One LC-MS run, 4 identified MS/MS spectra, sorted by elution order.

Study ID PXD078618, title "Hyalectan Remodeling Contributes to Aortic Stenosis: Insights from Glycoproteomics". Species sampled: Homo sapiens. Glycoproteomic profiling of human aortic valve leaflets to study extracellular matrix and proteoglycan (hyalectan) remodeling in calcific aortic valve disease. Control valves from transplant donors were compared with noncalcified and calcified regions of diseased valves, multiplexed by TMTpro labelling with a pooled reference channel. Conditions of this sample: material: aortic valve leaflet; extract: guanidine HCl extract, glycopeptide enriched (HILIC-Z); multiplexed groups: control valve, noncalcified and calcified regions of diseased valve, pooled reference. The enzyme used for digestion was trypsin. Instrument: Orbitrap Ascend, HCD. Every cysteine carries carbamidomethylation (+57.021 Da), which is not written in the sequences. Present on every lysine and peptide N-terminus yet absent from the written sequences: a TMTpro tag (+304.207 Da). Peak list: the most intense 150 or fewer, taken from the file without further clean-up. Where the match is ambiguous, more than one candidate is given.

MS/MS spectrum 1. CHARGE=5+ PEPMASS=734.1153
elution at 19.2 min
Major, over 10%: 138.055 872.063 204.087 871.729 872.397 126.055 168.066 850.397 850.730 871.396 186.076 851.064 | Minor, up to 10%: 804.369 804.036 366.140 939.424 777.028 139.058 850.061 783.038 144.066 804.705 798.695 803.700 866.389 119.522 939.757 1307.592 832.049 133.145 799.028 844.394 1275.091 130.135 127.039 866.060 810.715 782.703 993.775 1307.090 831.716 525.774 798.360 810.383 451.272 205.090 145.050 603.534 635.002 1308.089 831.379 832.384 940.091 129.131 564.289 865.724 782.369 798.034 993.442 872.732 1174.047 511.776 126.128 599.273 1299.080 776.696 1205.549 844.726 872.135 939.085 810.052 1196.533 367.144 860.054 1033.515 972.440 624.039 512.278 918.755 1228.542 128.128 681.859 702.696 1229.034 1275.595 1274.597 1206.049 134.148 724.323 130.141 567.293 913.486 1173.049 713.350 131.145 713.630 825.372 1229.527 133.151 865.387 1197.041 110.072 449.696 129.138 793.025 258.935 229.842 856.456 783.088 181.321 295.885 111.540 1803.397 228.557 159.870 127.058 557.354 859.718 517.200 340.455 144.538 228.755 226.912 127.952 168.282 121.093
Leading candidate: RHEEGHM[Oxidation]LN[Glycan:HexNAc3Hex4]CTCFGQGR
Confidence: 90%
Mass error: +1.4 ppm
Taxon: Homo sapiens
What each peak is:
110.072 imm. H
126.128 reporter
128.128 reporter
129.131 reporter
129.138 reporter
130.135 reporter
130.141 reporter
131.145 reporter
133.145 reporter
133.151 reporter
134.148 reporter
138.055 oxonium HexNAc fragment
139.058 oxonium HexNAc fragment M+1
144.066 oxonium HexNAc fragment
168.066 oxonium HexNAc-2H2O
186.076 oxonium HexNAc-H2O
204.087 oxonium HexNAc
205.090 oxonium HexNAc M+1
366.140 oxonium HexHexNAc
367.144 oxonium HexHexNAc M+1
525.774 b6^2
564.289 y5
724.323 y6
803.700 Y0^3
804.036 Y0^3 M+1
804.369 Y0^3 M+2
804.705 Y0^3 M+3
825.372 y7
856.456 b4
871.396 Y1^3
871.729 Y1^3 M+1
872.063 Y1^3 M+2
872.397 Y1^3 M+3
913.486 b5
939.085 Y2^3
1033.515 b6-17

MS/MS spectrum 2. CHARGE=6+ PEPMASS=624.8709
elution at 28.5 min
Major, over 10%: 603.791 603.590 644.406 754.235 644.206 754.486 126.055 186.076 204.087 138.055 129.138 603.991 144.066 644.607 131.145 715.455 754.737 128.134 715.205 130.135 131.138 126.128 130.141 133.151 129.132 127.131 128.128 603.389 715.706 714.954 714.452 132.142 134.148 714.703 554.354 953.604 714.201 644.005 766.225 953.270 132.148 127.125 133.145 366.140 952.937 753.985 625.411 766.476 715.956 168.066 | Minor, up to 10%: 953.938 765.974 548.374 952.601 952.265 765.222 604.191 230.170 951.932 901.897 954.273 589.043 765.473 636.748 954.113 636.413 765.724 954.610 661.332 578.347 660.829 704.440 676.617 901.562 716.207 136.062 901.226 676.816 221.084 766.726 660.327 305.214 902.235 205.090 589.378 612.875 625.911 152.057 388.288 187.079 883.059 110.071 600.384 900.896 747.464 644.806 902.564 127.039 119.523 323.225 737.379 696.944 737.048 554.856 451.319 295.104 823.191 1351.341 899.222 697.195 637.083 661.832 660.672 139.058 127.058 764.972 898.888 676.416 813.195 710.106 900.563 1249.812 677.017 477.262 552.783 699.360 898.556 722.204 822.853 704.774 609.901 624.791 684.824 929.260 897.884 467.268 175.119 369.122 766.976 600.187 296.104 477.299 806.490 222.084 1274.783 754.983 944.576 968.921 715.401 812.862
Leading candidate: ATTPKPQKPTKAPK with O-linked sugar of composition HexNAc2Hex2 (+730.264 Da); the site is not settled
Confidence: 90%
What each peak is:
126.128 reporter
127.125 reporter
127.131 reporter
128.128 reporter
128.134 reporter
129.132 reporter
129.138 reporter
130.135 reporter
130.141 reporter
131.138 reporter
131.145 reporter
132.142 reporter
132.148 reporter
133.145 reporter
133.151 reporter
134.148 reporter
138.055 oxonium HexNAc fragment
139.058 oxonium HexNAc fragment M+1
144.066 oxonium HexNAc fragment
168.066 oxonium HexNAc-2H2O
186.076 oxonium HexNAc-H2O
187.079 oxonium HexNAc-H2O M+1
204.087 oxonium HexNAc
205.090 oxonium HexNAc M+1
305.214 whole tag
366.140 oxonium HexHexNAc
451.319 y1
477.299 b2
548.374 y2
554.354 b5^2
554.856 b5^2 M+1
578.347 b3
589.043 b8^3
589.378 b8^3 M+1
603.590 Y0^5
603.791 Y0^5 M+1
603.991 Y0^5 M+2
604.191 Y0^5 M+3
636.413 y9^3
636.748 y9^3 M+1
637.083 y9^3 M+2
644.206 Y1^5
644.406 Y1^5 M+1
644.607 Y1^5 M+2
644.806 Y1^5 M+3
754.235 Y0^4
754.486 Y0^4 M+1
754.737 Y0^4 M+2
754.983 Y0^4 M+3
812.862 y11^3
813.195 y11^3 M+1
822.853 b12^3
823.191 b12^3 M+1
883.059 b8^2
1249.812 y6

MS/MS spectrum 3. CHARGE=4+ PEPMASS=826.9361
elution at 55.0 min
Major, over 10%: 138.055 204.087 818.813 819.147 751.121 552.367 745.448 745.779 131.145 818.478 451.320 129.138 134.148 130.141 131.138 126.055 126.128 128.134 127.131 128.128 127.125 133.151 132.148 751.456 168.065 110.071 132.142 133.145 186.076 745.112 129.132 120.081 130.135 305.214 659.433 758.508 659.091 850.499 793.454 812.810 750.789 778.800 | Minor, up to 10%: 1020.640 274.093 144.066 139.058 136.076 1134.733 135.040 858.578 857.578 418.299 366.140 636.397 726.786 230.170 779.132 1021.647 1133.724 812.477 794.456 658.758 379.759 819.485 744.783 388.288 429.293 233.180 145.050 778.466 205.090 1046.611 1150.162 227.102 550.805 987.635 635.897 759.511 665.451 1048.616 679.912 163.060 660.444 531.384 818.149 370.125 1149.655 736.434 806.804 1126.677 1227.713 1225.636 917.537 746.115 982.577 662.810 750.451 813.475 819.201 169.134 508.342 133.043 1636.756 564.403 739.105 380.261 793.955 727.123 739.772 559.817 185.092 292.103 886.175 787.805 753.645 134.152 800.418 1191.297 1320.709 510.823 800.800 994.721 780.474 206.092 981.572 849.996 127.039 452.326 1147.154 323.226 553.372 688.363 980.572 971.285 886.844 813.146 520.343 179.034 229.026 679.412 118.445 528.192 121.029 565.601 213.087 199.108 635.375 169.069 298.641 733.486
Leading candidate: LLQVVYLHSNNITK carrying about 1054 Da of N-glycan of unsettled composition
Confidence: 90%
What each peak is:
110.071 imm. H
126.128 reporter
127.125 reporter
127.131 reporter
128.128 reporter
128.134 reporter
129.132 reporter
129.138 reporter
130.135 reporter
130.141 reporter
131.138 reporter
131.145 reporter
132.142 reporter
132.148 reporter
133.145 reporter
133.151 reporter
134.148 reporter
134.152 reporter
136.076 imm. Y
138.055 oxonium HexNAc fragment
139.058 oxonium HexNAc fragment M+1
144.066 oxonium HexNAc fragment
168.065 oxonium HexNAc-2H2O
169.069 oxonium HexNAc-2H2O M+1
186.076 oxonium HexNAc-H2O
204.087 oxonium HexNAc
205.090 oxonium HexNAc M+1
305.214 whole tag
366.140 oxonium HexHexNAc
418.299 b1
451.320 y1
452.326 y1 M+1
528.192 oxonium Hex2HexNAc
531.384 b2
550.805 y7-17^2
552.367 y2
553.372 y2 M+1
635.897 b8^2
665.451 y3
679.412 b9^2
736.434 b10^2
750.789 Y0^3
758.508 b4
759.511 b4 M+1
793.454 b11^2
793.955 b11^2 M+1
794.456 b11^2 M+2
818.478 Y1^3
818.813 Y1^3 M+1
819.147 Y1^3 M+2
819.485 Y1^3 M+3
849.996 b12^2
857.578 b5
858.578 b5 M+1
886.175 Y2^3
980.572 y6
981.572 y6 M+1
1020.640 b6
1021.647 b6 M+1
1133.724 b7
1134.733 b7 M+1

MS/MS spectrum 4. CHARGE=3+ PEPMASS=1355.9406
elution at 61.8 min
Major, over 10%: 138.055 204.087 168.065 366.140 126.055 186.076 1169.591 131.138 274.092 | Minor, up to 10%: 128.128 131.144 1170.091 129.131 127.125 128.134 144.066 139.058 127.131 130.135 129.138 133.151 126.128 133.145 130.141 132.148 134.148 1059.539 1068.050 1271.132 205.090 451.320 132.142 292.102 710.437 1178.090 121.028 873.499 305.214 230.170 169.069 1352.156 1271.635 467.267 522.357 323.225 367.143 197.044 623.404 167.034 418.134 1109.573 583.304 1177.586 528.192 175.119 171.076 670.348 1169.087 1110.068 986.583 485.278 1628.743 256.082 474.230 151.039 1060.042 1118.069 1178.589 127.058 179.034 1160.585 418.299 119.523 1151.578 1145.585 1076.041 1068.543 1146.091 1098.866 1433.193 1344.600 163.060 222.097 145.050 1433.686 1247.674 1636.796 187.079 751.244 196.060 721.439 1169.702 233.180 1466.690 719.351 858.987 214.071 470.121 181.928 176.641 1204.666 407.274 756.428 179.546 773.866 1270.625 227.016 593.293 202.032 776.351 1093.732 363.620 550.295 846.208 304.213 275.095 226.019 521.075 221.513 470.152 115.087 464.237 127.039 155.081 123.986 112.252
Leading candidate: YDFNSSMLYSTAK plus an N-glycan near 1931 Da; its composition is open
Confidence: 90%
What each peak is:
126.128 reporter
127.125 reporter
127.131 reporter
128.128 reporter
128.134 reporter
129.131 reporter
129.138 reporter
130.135 reporter
130.141 reporter
131.138 reporter
131.144 reporter
132.142 reporter
132.148 reporter
133.145 reporter
133.151 reporter
134.148 reporter
138.055 oxonium HexNAc fragment
139.058 oxonium HexNAc fragment M+1
144.066 oxonium HexNAc fragment
168.065 oxonium HexNAc-2H2O
169.069 oxonium HexNAc-2H2O M+1
186.076 oxonium HexNAc-H2O
187.079 oxonium HexNAc-H2O M+1
204.087 oxonium HexNAc
205.090 oxonium HexNAc M+1
305.214 whole tag
366.140 oxonium HexHexNAc
367.143 oxonium HexHexNAc M+1
451.320 y1
485.278 y6-17^2
522.357 y2
528.192 oxonium Hex2HexNAc
583.304 b2
623.404 y3
710.437 y4
873.499 y5
986.583 y6
1068.050 Y0^2
1068.543 Y0^2 M+1
1169.591 Y1^2
1170.091 Y1^2 M+1
1271.132 Y2^2
1271.635 Y2^2 M+1
1352.156 Y3^2